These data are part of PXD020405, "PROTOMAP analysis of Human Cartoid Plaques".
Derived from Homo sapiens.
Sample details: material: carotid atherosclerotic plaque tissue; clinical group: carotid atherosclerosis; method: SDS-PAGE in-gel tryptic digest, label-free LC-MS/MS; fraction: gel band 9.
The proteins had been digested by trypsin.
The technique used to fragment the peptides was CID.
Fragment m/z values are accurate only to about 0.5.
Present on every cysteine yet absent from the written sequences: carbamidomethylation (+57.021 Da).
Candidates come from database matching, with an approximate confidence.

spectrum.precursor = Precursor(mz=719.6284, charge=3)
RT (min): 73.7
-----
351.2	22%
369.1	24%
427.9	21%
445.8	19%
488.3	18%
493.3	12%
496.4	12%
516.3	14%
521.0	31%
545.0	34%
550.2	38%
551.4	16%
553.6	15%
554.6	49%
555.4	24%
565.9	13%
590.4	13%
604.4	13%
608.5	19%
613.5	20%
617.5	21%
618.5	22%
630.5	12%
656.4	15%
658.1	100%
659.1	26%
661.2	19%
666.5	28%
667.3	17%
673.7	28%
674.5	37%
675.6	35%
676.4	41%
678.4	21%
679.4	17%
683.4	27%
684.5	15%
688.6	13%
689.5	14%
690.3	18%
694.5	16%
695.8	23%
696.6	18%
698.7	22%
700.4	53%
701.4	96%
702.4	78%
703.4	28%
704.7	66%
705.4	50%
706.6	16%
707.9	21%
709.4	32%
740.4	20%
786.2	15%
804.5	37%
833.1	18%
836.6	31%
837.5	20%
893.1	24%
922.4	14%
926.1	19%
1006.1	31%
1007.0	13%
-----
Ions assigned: y3 (493.3), b9²⁺ (496.4), y4 (550.2), y4 13C (551.4), b11²⁺ (618.5), y5 (678.4), b13²⁺ (740.4), b14²⁺ (804.5), b15²⁺ (833.1), y13²⁺ (836.6), y14²⁺ (893.1), y7 (922.4), b16²⁺ (926.1), b17²⁺ (1006.1)
Top hit: AGDELTKM[+15.9949]EDEDEQGWCK
Confidence: secure
Mods: oxidation on M8
Formula: C87H133N23O37S2
Precursor error: -1.9 ppm
Matched intensity: 18%
From protein: Protein kinase C and casein kinase substrate in neurons protein 2 (PACSIN2, Q9UNF0)
Taxon: Homo sapiens
Residues the ladder does not order: A1-E4, T6-E9, D10-E11, D12-E13